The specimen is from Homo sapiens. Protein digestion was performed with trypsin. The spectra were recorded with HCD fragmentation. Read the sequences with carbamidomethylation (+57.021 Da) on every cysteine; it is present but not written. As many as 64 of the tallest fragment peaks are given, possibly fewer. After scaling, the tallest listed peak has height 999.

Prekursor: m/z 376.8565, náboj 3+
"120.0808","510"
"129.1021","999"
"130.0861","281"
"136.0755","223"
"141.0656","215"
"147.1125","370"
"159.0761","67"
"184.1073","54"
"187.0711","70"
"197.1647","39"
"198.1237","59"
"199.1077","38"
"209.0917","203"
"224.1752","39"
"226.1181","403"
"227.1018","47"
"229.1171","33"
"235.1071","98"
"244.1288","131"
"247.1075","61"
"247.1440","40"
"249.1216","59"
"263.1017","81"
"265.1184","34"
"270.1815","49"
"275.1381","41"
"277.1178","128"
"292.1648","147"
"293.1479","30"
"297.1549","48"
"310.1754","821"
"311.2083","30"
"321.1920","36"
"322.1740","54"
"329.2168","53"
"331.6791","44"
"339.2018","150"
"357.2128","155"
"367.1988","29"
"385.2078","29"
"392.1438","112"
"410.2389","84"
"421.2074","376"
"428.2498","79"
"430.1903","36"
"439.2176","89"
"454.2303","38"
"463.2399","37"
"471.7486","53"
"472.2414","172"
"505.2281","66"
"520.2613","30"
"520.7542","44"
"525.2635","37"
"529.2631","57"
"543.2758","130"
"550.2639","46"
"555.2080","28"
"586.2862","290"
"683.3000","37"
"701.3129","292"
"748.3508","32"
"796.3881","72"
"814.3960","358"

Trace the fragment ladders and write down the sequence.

The precursor m/z of 376.8565 at charge 3+ translates to a neutral mass of 1127.548 Da.

y ions, from the C-terminus, starting at water plus a proton (19.018):
y1 147.1125: +128.0947 = K
y2 310.1754: +163.0629 = Y
y3 439.2176: +129.0422 = E
y4 586.2862: +147.0686 = F
y5 701.3129: +115.0267 = D
y6 814.3960: +113.0831 = L/I
Remainder from the last y ion to MH+: 314.16 = a gap, perhaps K + W

b ions in order from the N-terminus, measured from a proton (1.007):
b? 187.0711: +186.0638 = a gap, perhaps W, or A + D, or E + G
b? 428.2498: +241.1787 = a gap, perhaps K + L/I
b? 543.2758: +115.0260 = D

Given the precursor mass, the b ion at 187.0711 and the y ion at 814.3960 break bonds that are 128.10 apart: K

From these steps alone: [gap 186.0638]KLDFEYK. Mass does not tell L from I, so L stands for either.

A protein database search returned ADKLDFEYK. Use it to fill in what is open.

The gap of 186.0638 is AD, calculated 186.064.
Total: 1127.550 Da calculated, 1127.548 Da from the precursor.

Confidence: firm, 99%
Assignments:
y(1) +K 147.11
y(2) +Y 310.18
y(3) +E 439.22
y(4) +F 586.29
y(5) +D 701.31
y(6) +L 814.40
y(7)++ +K 471.75
y(8)++ +D 529.26
b(2) +AD 187.07
b(4) +KL 428.25
b(5) +D 543.28
y(1)-H2O 129.10
y(1)-NH3 130.09
y(2)-H2O 292.16
y(2)-NH3 293.15
y(3)-H2O 421.21
y(5)-H2O 683.30
y(6)-H2O 796.39
y(7)-NH3++ 463.24
y(8)-H2O++ 520.26
y(8)-NH3++ 520.75
b(3)-H2O 297.15
b(4)-H2O 410.24
b(5)-H2O 525.26
a(2) 159.08
int. LD 229.12
int. DF-CO 235.11
int. DK 244.13
int. FE-CO 249.12
int. DF 263.10
int. FE 277.12
int. DKL 357.21
int. DFE 392.14
int. DKLD 472.24
int. LDFE 505.23
int. DFEY 555.21
imm. F 120.08
imm. Y 136.08